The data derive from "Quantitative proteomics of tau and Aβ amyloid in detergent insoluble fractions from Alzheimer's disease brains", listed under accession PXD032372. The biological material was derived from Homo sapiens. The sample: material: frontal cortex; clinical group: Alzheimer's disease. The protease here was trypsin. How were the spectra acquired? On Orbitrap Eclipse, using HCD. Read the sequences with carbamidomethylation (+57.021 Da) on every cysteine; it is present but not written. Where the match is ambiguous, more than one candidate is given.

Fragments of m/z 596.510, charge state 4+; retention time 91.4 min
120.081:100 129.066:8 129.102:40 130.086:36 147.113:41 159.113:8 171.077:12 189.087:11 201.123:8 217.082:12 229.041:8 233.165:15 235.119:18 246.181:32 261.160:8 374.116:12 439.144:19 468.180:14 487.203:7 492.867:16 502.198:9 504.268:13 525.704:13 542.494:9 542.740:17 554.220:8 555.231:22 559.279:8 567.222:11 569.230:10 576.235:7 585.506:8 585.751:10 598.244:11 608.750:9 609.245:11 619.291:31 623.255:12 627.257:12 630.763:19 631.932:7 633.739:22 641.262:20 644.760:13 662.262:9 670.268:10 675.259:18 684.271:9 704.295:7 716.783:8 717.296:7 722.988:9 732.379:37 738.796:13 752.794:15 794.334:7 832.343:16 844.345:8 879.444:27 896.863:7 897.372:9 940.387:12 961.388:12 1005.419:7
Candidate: no reliable match
Precursor neutral mass: 2382.011 Da